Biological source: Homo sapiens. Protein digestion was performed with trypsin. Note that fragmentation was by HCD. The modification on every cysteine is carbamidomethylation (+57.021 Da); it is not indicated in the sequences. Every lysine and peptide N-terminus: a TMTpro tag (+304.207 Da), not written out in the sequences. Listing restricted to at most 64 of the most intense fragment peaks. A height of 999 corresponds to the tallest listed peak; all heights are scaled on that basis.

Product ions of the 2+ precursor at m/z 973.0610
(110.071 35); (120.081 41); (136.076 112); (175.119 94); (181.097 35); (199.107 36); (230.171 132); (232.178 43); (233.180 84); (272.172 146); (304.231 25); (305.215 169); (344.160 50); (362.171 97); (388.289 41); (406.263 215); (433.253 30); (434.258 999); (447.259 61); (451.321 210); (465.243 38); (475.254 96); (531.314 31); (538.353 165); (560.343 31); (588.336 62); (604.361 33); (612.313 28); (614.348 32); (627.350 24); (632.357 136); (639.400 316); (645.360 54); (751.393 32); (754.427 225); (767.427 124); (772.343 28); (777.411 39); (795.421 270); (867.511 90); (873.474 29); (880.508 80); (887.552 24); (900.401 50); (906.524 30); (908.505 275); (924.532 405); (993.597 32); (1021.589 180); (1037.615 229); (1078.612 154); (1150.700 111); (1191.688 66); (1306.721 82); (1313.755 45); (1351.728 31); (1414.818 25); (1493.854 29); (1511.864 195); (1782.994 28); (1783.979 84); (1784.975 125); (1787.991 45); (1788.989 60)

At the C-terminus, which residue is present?
K (lysine).

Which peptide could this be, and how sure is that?
1) EPTYLLGIDTSK, probability 99%

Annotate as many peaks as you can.
- imm(Y), 136.076
- internal PT-H2O, 181.097
- internal PT, 199.107
- cleaved tag, 305.215
- internal PTY-H2O, 344.160
- internal PTY, 362.171
- a1, 406.263
- b1, 434.258
- internal YLLG, 447.259
- y1, 451.321
- internal PTYL, 475.254
- b2, 531.314
- y2, 538.353
- internal PTYLL, 588.336
- a3, 604.361
- b3-H2O, 614.348
- b3, 632.357
- y3, 639.400
- internal PTYLLG, 645.360
- y4, 754.427
- a4, 767.427
- b4-H2O, 777.411
- b4, 795.421
- y5, 867.511
- a5, 880.508
- y6-H2O, 906.524
- b5, 908.505
- y6, 924.532
- a6, 993.597
- b6, 1021.589
- y7, 1037.615
- b7, 1078.612
- y8, 1150.700
- b8, 1191.688
- b9, 1306.721
- y9, 1313.755
- y10, 1414.818
- y11-H2O, 1493.854
- y11, 1511.864

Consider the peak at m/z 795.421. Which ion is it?
m/z 795.421 represents b4, namely the first 4 residues (EPTY), charge 1+.

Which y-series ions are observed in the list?
y1, y2, y3, y4, y5, y6, y7, y8, y9, y10 and y11.

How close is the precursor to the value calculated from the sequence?
Error +0.5 ppm vs. calculated m/z 973.0605.

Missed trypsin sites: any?
None were missed.